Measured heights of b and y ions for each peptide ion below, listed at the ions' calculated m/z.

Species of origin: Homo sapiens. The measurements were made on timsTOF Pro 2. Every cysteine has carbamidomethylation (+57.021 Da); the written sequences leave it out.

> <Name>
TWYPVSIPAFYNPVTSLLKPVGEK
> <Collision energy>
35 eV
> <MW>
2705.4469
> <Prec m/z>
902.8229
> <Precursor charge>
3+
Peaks
picco 288.134 int. 31 b2
picco 451.198 int. 26 b3
picco 529.298 int. 31 y5
picco 548.250 int. 7 b4
picco 657.393 int. 28 y6
picco 691.406 int. 26 y13++
picco 734.351 int. 22 b6
picco 770.477 int. 24 y7
picco 847.435 int. 31 b7
picco 881.991 int. 50 y16++
picco 883.561 int. 38 y8
picco 930.517 int. 40 y17++
picco 970.593 int. 3 y9
picco 987.059 int. 27 y18++
picco 1030.575 int. 29 y19++
picco 1080.109 int. 21 y20++
picco 1128.635 int. 100 y21++
picco 1210.167 int. 27 y22++

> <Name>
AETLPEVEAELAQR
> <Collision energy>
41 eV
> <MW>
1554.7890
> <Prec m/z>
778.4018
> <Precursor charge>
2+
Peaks
picco 302.135 int. 92 b3
picco 487.299 int. 100 y4
picco 616.341 int. 62 y5
picco 687.378 int. 79 y6
picco 816.421 int. 80 y7
picco 915.489 int. 50 y8
picco 1044.532 int. 25 y9
picco 1141.585 int. 69 y10

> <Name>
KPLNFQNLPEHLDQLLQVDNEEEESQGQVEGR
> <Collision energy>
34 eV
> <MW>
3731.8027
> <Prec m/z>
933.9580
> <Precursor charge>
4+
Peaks
picco 361.183 int. 50 y3
picco 588.310 int. 29 y5
picco 645.331 int. 75 y6
picco 688.800 int. 59 y12++
picco 773.390 int. 34 y7
picco 837.934 int. 75 b14++
picco 860.422 int. 61 y8
picco 951.018 int. 71 b16++
picco 955.536 int. 39 b8
picco 1015.047 int. 45 b17++
picco 1029.982 int. 100 y18++
picco 1064.581 int. 43 b18++
picco 1118.507 int. 33 y10
picco 1243.637 int. 33 b21++
picco 1247.550 int. 45 y11

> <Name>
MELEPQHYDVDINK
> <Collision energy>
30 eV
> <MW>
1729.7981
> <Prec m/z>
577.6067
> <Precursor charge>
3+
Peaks
picco 261.090 int. 87 b2
picco 374.174 int. 100 b3
picco 374.240 int. 54 y3
picco 489.267 int. 78 y4
picco 588.335 int. 37 y5
picco 614.801 int. 98 y10++
picco 679.323 int. 63 y11++
picco 703.362 int. 51 y6
picco 728.328 int. 59 b6
picco 800.386 int. 46 y13++
picco 866.425 int. 52 y7
picco 1003.484 int. 45 y8
picco 1228.596 int. 46 y10

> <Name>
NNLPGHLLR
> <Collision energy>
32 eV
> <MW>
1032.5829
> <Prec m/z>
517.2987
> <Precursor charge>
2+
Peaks
picco 229.093 int. 19 b2
picco 342.177 int. 24 b3
picco 401.287 int. 20 y3
picco 538.346 int. 22 y4
picco 595.367 int. 28 y5
picco 692.420 int. 100 y6
picco 805.504 int. 18 y7
picco 859.478 int. 10 b8

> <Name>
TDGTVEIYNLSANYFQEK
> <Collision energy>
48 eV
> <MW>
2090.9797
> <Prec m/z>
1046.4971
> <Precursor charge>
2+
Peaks
picco 375.151 int. 53 b4
picco 404.214 int. 52 y3
picco 474.219 int. 60 b5
picco 551.282 int. 46 y4
picco 603.262 int. 100 b6
picco 714.346 int. 45 y5
picco 716.346 int. 32 b7
picco 828.389 int. 23 y6
picco 879.409 int. 12 b8
picco 899.426 int. 32 y7
picco 986.458 int. 28 y8
picco 993.452 int. 34 b9
picco 1099.542 int. 63 y9
picco 1106.536 int. 86 b10
picco 1213.585 int. 43 y10
picco 1376.648 int. 46 y11
picco 1378.649 int. 5 b13
picco 1489.732 int. 55 y12
picco 1618.775 int. 31 y13

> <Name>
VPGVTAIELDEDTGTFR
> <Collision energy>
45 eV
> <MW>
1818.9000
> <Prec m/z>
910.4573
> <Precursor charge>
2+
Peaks
picco 254.150 int. 85 b3
picco 322.187 int. 24 y2
picco 353.218 int. 71 b4
picco 454.266 int. 50 b5
picco 480.257 int. 51 y4
picco 525.303 int. 89 b6
picco 581.304 int. 95 y5
picco 638.387 int. 100 b7
picco 696.331 int. 56 y6
picco 767.430 int. 33 b8
picco 825.374 int. 97 y7
picco 880.514 int. 51 b9
picco 940.401 int. 71 y8
picco 995.541 int. 33 b10
picco 1053.485 int. 47 y9
picco 1182.527 int. 78 y10
picco 1239.610 int. 38 b12
picco 1295.611 int. 52 y11
picco 1366.649 int. 18 y12
picco 1467.696 int. 32 y13
picco 1566.765 int. 10 y14
picco 1623.786 int. 18 y15

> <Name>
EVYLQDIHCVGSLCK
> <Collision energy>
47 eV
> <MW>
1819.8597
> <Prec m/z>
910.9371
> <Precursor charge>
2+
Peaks
picco 307.143 int. 49 y2
picco 392.182 int. 100 b3
picco 420.228 int. 78 y3
picco 564.281 int. 65 y5
picco 663.349 int. 79 y6
picco 748.351 int. 8 b6
picco 823.380 int. 62 y7
picco 960.439 int. 45 y8
picco 1073.523 int. 57 y9
picco 1158.525 int. 26 b9
picco 1188.550 int. 53 y10
picco 1316.609 int. 34 y11
picco 1429.693 int. 34 y12

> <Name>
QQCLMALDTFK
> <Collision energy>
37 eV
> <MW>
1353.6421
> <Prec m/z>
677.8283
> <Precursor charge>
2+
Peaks
picco 294.181 int. 100 y2
picco 395.229 int. 69 y3
picco 510.256 int. 60 y4
picco 623.340 int. 48 y5
picco 694.377 int. 73 y6
picco 825.417 int. 90 y7
picco 938.502 int. 52 y8
picco 1098.532 int. 85 y9

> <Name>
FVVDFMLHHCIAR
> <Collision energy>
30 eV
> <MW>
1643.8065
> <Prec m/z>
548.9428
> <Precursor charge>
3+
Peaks
picco 359.240 int. 100 y3
picco 397.198 int. 70 y6++
picco 519.260 int. 36 y8++
picco 519.271 int. 53 y4
picco 592.794 int. 55 y9++
picco 608.308 int. 50 b5
picco 650.308 int. 100 y10++
picco 656.330 int. 89 y5
picco 699.842 int. 75 y11++
picco 700.336 int. 59 b11++
picco 793.389 int. 77 y6
picco 906.473 int. 94 y7
picco 1037.513 int. 36 y8
picco 1184.582 int. 63 y9
picco 1299.609 int. 21 y10

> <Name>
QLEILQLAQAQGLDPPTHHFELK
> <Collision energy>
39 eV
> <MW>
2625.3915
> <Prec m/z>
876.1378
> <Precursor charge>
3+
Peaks
picco 242.150 int. 81 b2
picco 371.193 int. 30 b3
picco 484.277 int. 56 b4
picco 504.767 int. 100 y8++
picco 536.308 int. 20 y4
picco 553.293 int. 64 y9++
picco 597.361 int. 39 b5
picco 695.859 int. 83 y12++
picco 725.419 int. 43 b6
picco 795.407 int. 64 y14++
picco 838.503 int. 29 b7
picco 859.436 int. 56 y15++
picco 894.955 int. 62 y16++
picco 909.540 int. 26 b8
picco 1008.526 int. 39 y8
picco 1015.526 int. 45 y18++
picco 1072.068 int. 67 y19++
picco 1105.579 int. 27 y9
picco 1119.587 int. 40 b20++
picco 1128.610 int. 13 y20++
picco 1193.132 int. 37 y21++
picco 1390.711 int. 22 y12